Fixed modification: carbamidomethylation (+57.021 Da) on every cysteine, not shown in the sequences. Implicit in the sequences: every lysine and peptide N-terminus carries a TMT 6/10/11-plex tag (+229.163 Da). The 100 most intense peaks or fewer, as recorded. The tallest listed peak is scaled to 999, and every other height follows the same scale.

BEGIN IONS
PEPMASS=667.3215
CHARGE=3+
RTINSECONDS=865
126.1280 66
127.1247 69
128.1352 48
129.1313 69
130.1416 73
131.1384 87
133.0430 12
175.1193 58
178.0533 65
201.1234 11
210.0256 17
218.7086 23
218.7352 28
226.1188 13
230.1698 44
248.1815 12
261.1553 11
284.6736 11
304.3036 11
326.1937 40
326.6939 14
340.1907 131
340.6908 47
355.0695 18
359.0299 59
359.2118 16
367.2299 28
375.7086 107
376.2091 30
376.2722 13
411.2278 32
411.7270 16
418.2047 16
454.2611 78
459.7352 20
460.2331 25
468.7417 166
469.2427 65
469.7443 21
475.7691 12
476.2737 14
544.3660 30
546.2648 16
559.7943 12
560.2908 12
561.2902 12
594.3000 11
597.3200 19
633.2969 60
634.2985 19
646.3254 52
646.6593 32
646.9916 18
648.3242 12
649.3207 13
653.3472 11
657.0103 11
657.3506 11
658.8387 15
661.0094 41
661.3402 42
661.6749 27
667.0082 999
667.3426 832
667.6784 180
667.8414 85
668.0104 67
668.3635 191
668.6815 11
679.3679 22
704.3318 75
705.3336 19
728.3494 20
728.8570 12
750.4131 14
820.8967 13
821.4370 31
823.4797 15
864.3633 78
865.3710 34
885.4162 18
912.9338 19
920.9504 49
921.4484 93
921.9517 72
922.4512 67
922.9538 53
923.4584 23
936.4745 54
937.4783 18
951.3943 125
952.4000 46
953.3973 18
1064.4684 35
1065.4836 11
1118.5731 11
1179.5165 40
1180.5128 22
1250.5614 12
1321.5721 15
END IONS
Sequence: HSPQAADLSCASQNER - near certain
Calculated mass: 1998.9380 Da | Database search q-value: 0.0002 | Protein: Mitogen activated protein kinase binding protein 1 (Mapkbp1, D3ZSY0) | Residues: 902-917
Fragment ions: [(175.1193, "y1 +R"), (418.2047, "y3 +NE"), (546.2648, "y4 +Q"), (633.2969, "y5 +S"), (704.3318, "y6 +A"), (864.3633, "y7 +C"), (951.3943, "y8 +S"), (1179.5165, "y10 +DL"), (1321.5721, "y12 +AA"), (367.2299, "b1 +H"), (454.2611, "b2 +S"), (679.3679, "b4 +PQ"), (340.1907, "b4++"), (750.4131, "b5 +A"), (375.7086, "b5++"), (411.2278, "b6++ +A"), (936.4745, "b7 +D"), (468.7417, "b7++"), (459.7352, "b7-H2O++"), (460.2331, "b7-NH3++"), (1118.5731, "b9-H2O"), (559.7943, "b9-H2O++"), (560.2908, "b9-NH3++"), (201.1234, "internal LS"), (226.1188, "internal PQ"), (133.0430, "C(cam) immonium"), (230.1698, "cleaved tag"), (126.1280, "reporter"), (127.1247, "reporter"), (128.1352, "reporter"), (129.1313, "reporter"), (130.1416, "reporter"), (131.1384, "reporter"), (340.6908, "b4++ isotope"), (376.2091, "b5++ isotope"), (411.7270, "b6++ isotope"), (469.2427, "b7++ isotope"), (469.7443, "b7++ 2nd isotope"), (634.2985, "y5 isotope"), (705.3336, "y6 isotope"), (865.3710, "y7 isotope"), (937.4783, "b7 isotope"), (952.4000, "y8 isotope"), (953.3973, "y8 2nd isotope"), (1180.5128, "y10 isotope")]

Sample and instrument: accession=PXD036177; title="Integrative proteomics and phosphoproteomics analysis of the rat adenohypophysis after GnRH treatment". The sample originates from Rattus norvegicus. Experimental condition: material: adenohypophysis; multiplexed conditions: negative control and GnRH (gonadorelin) treated. Proteins were subjected to digestion with trypsin. The spectra come from Q Exactive HF, and fragmentation was by HCD.